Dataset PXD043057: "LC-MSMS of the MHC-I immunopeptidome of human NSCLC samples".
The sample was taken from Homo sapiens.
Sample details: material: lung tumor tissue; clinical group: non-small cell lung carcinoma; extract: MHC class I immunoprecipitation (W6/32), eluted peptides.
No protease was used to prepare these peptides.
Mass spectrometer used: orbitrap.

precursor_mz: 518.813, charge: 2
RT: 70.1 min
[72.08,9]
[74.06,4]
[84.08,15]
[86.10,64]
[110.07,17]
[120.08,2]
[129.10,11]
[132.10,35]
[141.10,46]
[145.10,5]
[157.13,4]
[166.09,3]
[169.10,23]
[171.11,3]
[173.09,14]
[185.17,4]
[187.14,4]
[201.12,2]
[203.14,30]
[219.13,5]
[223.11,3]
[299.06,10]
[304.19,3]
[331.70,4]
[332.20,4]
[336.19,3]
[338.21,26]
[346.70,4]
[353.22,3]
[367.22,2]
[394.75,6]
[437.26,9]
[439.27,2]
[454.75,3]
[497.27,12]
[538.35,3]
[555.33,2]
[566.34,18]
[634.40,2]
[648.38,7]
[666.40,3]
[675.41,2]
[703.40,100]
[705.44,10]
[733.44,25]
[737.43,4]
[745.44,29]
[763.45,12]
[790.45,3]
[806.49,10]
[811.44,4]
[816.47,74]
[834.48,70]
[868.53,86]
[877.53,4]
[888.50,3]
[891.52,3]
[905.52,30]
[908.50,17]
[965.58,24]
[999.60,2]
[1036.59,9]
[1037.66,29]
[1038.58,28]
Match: APPRTPLTAL (prob. 99%)
Mods: none | Theoretical neutral mass: 1035.6077 Da | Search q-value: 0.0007 | From protein: DNA-binding protein inhibitor ID-4 (ID4, P47928) | Protein positions: 134-143 | Species: Homo sapiens | Order taken from the database: P3-L7
Assignments: 132.10 y1, 203.14 y2, 304.19 y3, 868.53 y8, 965.58 y9, 169.10 b2, 733.44 b7, 367.22 b7++, 834.48 b8, 905.52 b9, 816.47 b8-H2O, 141.10 a2, 705.44 a7, 806.49 a8, 877.53 a9, 145.10 internal TA-CO, 173.09 internal TA, 666.40 internal PRTPLT, 74.06 imm(T), 86.10 imm(L/I)